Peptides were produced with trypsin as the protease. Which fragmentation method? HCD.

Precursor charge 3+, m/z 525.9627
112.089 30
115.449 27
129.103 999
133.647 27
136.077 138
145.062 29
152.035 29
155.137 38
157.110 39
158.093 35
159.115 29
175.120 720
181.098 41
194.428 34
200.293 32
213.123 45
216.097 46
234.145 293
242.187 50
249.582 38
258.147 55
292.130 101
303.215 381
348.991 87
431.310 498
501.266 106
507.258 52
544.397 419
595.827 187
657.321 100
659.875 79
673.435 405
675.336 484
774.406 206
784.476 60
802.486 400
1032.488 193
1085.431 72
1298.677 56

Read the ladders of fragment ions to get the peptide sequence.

The uncharged mass of the precursor at m/z 525.9627 (3+) is 1574.866 Da.

y ions read from the C-terminal end; the starting point is water plus a proton (19.018):
y1 175.120: +156.102 = R
y2 303.215: +128.095 = K
y3 431.310: +128.095 = K
y4 544.397: +113.087 = L/I
y5 673.435: +129.038 = E
y6 802.486: +129.051 = E
The gap from the last y ion to the whole peptide (MH+) is 773.39, which corresponds to a stretch that the mass alone does not identify

b series (read from the N-terminus; start 1.007, a proton):
b2 145.062: +144.055 = a gap that may be G + S (this step gives no order)
b3 258.147: +113.085 = L/I
b5 501.266: +243.119 = a gap that may be D + K, or G + W, or R + S (this step gives no order)
b7 675.336: +174.070 = tentatively S + S
b8 774.406: +99.070 = V
b10 1032.488: +258.082 = tentatively E + E

Reading, N- to C-terminus: [144.055]L[243.119][174.070]VEELKKR (unresolved stretches are given as masses). Any L could be I.

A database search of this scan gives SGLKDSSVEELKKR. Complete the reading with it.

Gap 144.055 -> SG (144.053)
Gap 243.119 -> KD (243.122)
Gap 174.070 -> SS (174.064)
The whole peptide comes to 1574.863 Da, against 1574.866 measured.

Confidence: secure, 99%
Peak annotations:
- immonium R-NH3, 112.089
- b(2), 145.062
- y(1)-H2O, 157.110
- y(1)-NH3, 158.093
- y(1), 175.120
- internal LK, 242.187
- b(3), 258.147
- y(2), 303.215
- y(3), 431.310
- b(5), 501.266
- y(4), 544.397
- y(10)^2+, 595.827
- b(7)-H2O, 657.321
- y(11)^2+, 659.875
- y(5), 673.435
- b(7), 675.336
- b(8), 774.406
- y(6)-H2O, 784.476
- y(6), 802.486
- b(10), 1032.488